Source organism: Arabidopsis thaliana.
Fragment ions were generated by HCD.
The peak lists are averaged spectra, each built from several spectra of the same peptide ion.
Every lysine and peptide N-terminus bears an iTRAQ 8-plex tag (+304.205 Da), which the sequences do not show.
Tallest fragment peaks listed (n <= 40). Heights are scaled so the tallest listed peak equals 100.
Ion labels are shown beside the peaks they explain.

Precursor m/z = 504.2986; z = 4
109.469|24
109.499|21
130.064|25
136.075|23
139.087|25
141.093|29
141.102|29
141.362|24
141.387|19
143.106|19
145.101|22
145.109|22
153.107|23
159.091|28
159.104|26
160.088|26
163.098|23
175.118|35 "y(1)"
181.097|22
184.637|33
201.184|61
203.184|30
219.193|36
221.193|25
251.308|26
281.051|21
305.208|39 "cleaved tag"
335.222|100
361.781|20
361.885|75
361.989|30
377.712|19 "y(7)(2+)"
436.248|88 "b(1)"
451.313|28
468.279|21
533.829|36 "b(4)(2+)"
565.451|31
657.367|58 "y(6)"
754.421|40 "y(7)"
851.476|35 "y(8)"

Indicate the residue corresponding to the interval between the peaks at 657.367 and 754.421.
Observed difference: 97.054. Matching residue: proline (P). Residue mass: 97.053.

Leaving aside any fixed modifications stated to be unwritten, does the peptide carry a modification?
The answer is no.

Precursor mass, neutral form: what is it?
By the relation M = (m/z − 1.00728) × 4, M is 2013.165 Da.

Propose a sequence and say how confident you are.
MPTKPPPPSQAVR
Assignment confidence: 0.99

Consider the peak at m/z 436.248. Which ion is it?
Ion: b(1). m/z: 436.248. Corresponds to the first residue (M), charge 1+.

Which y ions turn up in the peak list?
y1, y6, y7 and y8.

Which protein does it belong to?
RGG repeats nuclear RNA binding protein B (RGGB, O23593), residues 40 to 52.

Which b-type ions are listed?
b1 and b4.